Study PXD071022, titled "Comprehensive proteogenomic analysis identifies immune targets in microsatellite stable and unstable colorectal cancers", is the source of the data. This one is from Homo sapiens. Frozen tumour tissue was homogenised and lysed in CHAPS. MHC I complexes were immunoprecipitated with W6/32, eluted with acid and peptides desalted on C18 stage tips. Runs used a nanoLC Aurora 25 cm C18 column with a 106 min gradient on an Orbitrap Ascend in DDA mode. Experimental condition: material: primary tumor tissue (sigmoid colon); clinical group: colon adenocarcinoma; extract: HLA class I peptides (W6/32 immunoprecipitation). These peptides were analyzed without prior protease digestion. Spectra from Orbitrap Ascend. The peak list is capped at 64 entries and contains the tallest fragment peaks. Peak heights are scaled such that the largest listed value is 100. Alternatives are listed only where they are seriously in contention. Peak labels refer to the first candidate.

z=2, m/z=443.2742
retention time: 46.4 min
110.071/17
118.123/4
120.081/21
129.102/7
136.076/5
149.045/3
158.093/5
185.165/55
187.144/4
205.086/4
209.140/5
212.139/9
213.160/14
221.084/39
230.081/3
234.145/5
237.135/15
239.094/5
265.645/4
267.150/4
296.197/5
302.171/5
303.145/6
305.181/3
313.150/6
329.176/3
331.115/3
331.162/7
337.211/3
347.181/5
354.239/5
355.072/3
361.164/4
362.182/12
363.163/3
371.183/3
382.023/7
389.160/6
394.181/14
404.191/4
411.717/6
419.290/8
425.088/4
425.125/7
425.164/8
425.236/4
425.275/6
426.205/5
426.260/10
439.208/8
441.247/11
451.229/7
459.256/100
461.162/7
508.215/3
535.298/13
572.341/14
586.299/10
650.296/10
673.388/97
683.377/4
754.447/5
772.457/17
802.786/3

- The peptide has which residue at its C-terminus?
  Lysine, written K.

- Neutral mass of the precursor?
  884.534 Da; that is (m/z − 1.00728) times 2.

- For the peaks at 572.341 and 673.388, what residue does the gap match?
  Difference 101.047, in line with threonine (T) (residue mass 101.048).

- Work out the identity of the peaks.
  y2 +SK = 234.145; y3 +A = 305.181; y5 +PG = 459.256; y6 +L = 572.341; y7 +T = 673.388; y8 +V = 772.457; b2 +IV = 213.160; y1-18 = 129.102; y5-18 = 441.247; y8-18 = 754.447; b3-18 = 296.197; a2 = 185.165; internal PGAS = 313.150

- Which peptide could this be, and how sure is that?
  IVTLPGASK (prob. 99%)

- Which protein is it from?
  Guanylate-binding protein 4 (GBP4, Q96PP9), residues 619 to 627.